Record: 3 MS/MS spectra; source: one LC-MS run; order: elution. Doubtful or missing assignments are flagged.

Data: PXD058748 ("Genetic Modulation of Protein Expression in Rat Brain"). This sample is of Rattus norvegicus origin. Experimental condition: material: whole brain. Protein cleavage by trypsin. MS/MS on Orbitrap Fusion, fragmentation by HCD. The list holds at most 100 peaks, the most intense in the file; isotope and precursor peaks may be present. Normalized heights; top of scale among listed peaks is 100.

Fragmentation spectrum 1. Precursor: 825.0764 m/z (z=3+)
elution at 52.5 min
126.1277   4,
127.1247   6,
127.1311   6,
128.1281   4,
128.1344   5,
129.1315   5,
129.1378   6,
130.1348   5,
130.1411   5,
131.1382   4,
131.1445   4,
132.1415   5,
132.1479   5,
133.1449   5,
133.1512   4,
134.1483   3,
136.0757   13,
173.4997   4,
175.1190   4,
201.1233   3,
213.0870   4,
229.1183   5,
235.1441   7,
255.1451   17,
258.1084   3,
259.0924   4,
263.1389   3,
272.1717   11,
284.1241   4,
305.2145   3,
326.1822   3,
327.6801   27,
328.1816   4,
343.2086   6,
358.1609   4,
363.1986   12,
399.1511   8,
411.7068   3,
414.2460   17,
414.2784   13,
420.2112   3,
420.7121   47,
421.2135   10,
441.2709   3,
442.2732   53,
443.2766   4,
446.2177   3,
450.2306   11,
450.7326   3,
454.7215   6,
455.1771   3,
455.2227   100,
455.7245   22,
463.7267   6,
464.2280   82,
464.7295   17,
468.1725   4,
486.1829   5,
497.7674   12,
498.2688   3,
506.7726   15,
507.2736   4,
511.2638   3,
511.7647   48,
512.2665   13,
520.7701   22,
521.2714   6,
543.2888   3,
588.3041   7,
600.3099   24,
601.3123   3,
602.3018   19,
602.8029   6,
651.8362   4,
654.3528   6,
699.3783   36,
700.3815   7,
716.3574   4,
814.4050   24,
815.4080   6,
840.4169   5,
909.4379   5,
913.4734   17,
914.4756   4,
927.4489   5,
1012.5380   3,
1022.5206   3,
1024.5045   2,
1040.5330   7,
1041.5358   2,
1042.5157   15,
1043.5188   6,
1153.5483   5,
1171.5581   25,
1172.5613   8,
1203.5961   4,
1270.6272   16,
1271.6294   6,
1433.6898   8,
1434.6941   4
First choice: [+304.2071]-HPDADSLYVEEVDVGEAAPR (almost certain, 99%)
Modifications: a TMTpro tag on the N-terminus | Molecular formula: C101[13C]7H166N26[15N]2O38 | Precursor mass error: -0.8 ppm | From protein: Aminoacyl tRNA synthetase complex-interacting multifunctional protein 1 (Aimp1, Q4G079) | Position in protein: 177-196 | Taxon: Rattus norvegicus
Labelled peaks:
455.2227	b6-H2O^2+
464.2280	b6^2+
442.2732	b1
511.7647	b7-H2O^2+
420.7121	b5^2+
699.3783	y7
327.6801	b3^2+
1171.5581	y11
814.4050	y8
600.3099	y6
455.7245	b6-H2O^2+ isotope
520.7701	b7^2+
602.3018	b8^2+
255.1451	y2-NH3
913.4734	y9
414.2460	y4
464.7295	b6^2+ isotope
1270.6272	y12
1042.5157	y10
414.2784	a1
136.0757	imm. Y
512.2665	b7-H2O^2+ isotope
363.1986	b4^2+
272.1717	y2
421.2135	b5^2+ isotope
1172.5613	y11 isotope
1433.6898	y13
399.1511	PDAD internal
1040.5330	b7
700.3815	y7 isotope
235.1441	YV-CO internal
1271.6294	y12 isotope
343.2086	y3
602.8029	b8^2+ isotope
127.1311	reporter ion
521.2714	b7^2+ isotope
654.3528	b3
129.1378	reporter ion
815.4080	y8 isotope
127.1247	reporter ion
1043.5188	y10 isotope
840.4169	b5
909.4379	b6-H2O
486.1829	PDADS internal
133.1449	reporter ion
129.1315	reporter ion
927.4489	b6
130.1411	reporter ion
130.1348	reporter ion
229.1183	VE internal
132.1415	reporter ion
132.1479	reporter ion
1153.5483	y11-H2O
128.1344	reporter ion
133.1512	reporter ion
443.2766	b1 isotope
716.3574	b10^2+
175.1190	y1
914.4756	y9 isotope
128.1281	reporter ion
126.1277	reporter ion
213.0870	PD internal
259.0924	EE internal
1203.5961	b8
131.1445	reporter ion
131.1382	reporter ion
1434.6941	y13 isotope
328.1816	b3^2+ isotope
358.1609	VEE internal
651.8362	b9^2+
284.1241	PDA internal
1022.5206	b7-H2O
201.1233	SL internal
305.2145	intact tag
263.1389	YV internal
601.3123	y6 isotope
134.1483	reporter ion
543.2888	y5
258.1084	GEA internal
411.7068	b5-H2O^2+
1012.5380	a7
326.1822	y3-NH3
1024.5045	y10-H2O
1041.5358	b7 isotope

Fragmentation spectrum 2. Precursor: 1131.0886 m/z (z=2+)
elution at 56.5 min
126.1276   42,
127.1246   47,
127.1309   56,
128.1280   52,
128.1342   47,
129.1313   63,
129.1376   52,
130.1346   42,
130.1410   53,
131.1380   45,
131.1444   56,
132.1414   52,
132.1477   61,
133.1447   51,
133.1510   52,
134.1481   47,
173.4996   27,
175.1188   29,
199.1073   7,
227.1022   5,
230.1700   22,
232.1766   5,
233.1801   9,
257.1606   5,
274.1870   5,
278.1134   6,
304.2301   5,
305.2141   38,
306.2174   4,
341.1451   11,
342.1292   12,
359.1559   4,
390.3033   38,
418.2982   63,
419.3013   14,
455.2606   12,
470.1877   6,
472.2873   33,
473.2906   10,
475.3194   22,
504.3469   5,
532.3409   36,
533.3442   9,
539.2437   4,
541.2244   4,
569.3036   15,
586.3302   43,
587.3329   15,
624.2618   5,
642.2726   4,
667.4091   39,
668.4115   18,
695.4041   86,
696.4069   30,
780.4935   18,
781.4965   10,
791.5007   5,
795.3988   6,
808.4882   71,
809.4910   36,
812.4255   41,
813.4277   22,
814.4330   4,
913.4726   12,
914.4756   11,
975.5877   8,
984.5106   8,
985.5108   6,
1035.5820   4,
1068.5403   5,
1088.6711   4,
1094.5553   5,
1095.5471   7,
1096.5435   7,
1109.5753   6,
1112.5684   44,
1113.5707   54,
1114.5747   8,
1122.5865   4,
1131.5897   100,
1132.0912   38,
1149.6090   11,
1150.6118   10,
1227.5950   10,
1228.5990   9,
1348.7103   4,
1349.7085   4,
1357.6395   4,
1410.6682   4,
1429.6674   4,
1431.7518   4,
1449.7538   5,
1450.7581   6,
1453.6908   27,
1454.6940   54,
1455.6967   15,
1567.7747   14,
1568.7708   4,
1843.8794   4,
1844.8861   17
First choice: [+304.2071]-LGGYLPEDQATPENPTVR (almost certain, 99%)
Modifications: a TMTpro tag on the N-terminus | Molecular formula: C93[13C]7H158N24[15N]2O33 | Precursor mass error: -1.5 ppm | From protein: DnaJ heat shock protein family (Hsp40) member C13 (Dnajc13, A0A8I6AFJ7) | Position in protein: 1597-1614 | Taxon: Rattus norvegicus
Labelled peaks:
695.4041	b4
808.4882	b5
418.2982	b1
129.1313	reporter ion
132.1477	reporter ion
127.1309	reporter ion
131.1444	reporter ion
1113.5707	y10 isotope
130.1410	reporter ion
133.1510	reporter ion
129.1376	reporter ion
128.1280	reporter ion
132.1414	reporter ion
133.1447	reporter ion
134.1481	reporter ion
127.1246	reporter ion
128.1342	reporter ion
131.1380	reporter ion
1112.5684	y10
586.3302	y5
126.1276	reporter ion
130.1346	reporter ion
812.4255	y7
667.4091	a4
305.2141	intact tag
390.3033	a1
809.4910	b5 isotope
532.3409	b3
472.2873	y4
696.4069	b4 isotope
175.1188	y1
1453.6908	y13
813.4277	y7 isotope
475.3194	b2
780.4935	a5
668.4115	a4 isotope
587.3329	y5 isotope
569.3036	y5-NH3
419.3013	b1 isotope
913.4726	y8
342.1292	PED internal
455.2606	y4-NH3
914.4756	y8 isotope
1149.6090	b8
341.1451	PEN internal
1150.6118	b8 isotope
473.2906	y4 isotope
1227.5950	y11
781.4965	a5 isotope
1228.5990	y11 isotope
533.3442	b3 isotope
1114.5747	y10 2nd isotope
984.5106	y9
1096.5435	y10-NH3 isotope
1095.5471	y10-NH3
199.1073	TP internal
470.1877	PEDQ internal
278.1134	GGY internal
985.5108	y9 isotope
795.3988	y7-NH3
1450.7581	b11 isotope
1449.7538	b11
274.1870	y2
504.3469	a3
1094.5553	y10-H2O
257.1606	y2-NH3
227.1022	PE internal
1349.7085	b10 isotope
642.2726	PEDQAT internal
541.2244	PEDQA internal
814.4330	y7 2nd isotope
539.2437	PENPT internal
1348.7103	b10
1843.8794	y17
1431.7518	b11-H2O
306.2174	intact tag isotope

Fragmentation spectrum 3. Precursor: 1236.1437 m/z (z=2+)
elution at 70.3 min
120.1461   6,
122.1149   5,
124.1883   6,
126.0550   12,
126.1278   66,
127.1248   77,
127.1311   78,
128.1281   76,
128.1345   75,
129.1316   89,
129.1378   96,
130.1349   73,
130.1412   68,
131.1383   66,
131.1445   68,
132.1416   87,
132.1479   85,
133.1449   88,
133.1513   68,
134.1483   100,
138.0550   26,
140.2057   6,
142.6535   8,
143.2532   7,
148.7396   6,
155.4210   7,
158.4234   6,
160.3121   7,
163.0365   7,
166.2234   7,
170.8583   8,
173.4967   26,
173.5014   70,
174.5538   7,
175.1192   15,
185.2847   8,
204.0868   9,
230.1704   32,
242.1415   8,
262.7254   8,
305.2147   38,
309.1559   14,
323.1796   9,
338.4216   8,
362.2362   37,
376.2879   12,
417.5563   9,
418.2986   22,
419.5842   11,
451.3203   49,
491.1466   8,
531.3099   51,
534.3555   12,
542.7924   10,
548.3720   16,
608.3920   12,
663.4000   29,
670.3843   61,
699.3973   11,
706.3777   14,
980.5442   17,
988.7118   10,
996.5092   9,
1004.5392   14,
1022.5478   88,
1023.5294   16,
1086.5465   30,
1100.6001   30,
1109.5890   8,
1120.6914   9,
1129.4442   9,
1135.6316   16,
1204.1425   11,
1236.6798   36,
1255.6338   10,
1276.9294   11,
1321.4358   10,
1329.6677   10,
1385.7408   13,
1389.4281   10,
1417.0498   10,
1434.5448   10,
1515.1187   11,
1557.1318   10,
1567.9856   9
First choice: [+304.2071]-GPPNPNVEYIPFDEM[+15.9949]K[+304.2071] (about even, 60%); none of these (about even, 40%)
Labelled peaks:
134.1483	reporter ion
129.1378	reporter ion
129.1316	reporter ion
1022.5478	y6-CH4SO
133.1449	reporter ion
132.1416	reporter ion
132.1479	reporter ion
127.1311	reporter ion
127.1248	reporter ion
128.1281	reporter ion
128.1345	reporter ion
130.1349	reporter ion
131.1445	reporter ion
130.1412	reporter ion
133.1513	reporter ion
126.1278	reporter ion
131.1383	reporter ion
670.3843	b4
451.3203	y1
305.2147	intact tag
362.2362	b1
1086.5465	y6
663.4000	y3-CH4SO
980.5442	b7
1135.6316	y7-CH4SO
309.1559	PPN internal
1385.7408	b10
534.3555	y2-CH4SO
1204.1425	precursor-CH4SO^2+
1255.6338	b9-NH3
1109.5890	b8